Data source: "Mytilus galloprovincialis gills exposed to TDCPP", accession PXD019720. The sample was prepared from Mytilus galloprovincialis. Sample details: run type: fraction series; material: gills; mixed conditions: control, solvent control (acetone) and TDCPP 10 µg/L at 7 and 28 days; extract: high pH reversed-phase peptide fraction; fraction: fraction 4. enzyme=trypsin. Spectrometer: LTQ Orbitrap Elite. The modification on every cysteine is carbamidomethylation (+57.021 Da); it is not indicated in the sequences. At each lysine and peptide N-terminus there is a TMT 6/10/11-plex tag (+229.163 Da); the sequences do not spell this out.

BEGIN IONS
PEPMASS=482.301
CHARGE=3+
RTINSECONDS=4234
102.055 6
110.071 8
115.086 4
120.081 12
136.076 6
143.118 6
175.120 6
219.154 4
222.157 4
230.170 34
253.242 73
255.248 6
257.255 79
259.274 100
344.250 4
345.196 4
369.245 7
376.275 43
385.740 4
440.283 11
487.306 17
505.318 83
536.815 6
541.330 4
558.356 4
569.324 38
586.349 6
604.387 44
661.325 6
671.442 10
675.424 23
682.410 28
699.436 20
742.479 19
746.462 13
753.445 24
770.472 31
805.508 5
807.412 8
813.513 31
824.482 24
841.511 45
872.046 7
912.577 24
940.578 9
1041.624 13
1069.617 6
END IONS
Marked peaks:
m/z 376.275: y1
m/z 505.318: y2
m/z 604.387: y3
m/z 675.424: y4
m/z 746.462: y5
m/z 586.349: b3
m/z 699.436: b4
m/z 770.472: b5
m/z 385.740: b5 2+
m/z 841.511: b6
m/z 940.578: b7
m/z 1069.617: b8
m/z 487.306: y2-H2O
m/z 440.283: b2-NH3
m/z 569.324: b3-NH3
m/z 682.410: b4-NH3
m/z 753.445: b5-NH3
m/z 824.482: b6-NH3
m/z 558.356: a3
m/z 671.442: a4
m/z 742.479: a5
m/z 813.513: a6
m/z 912.577: a7
m/z 1041.624: a8
m/z 102.055: imm(E)
m/z 230.170: tag ion
Putative IDs: {"RAELAAVEK": "99%"}
Modifications: only the fixed ones
Formula: C58[13C]8H115N15[15N]2O18
Monoisotopic mass: 1443.8815 Da
Intensity explained: 63%
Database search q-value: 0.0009
Taxon: Mytilus galloprovincialis
Measured neutral mass: 1443.881 Da
Residues the ladder does not order: R1-E3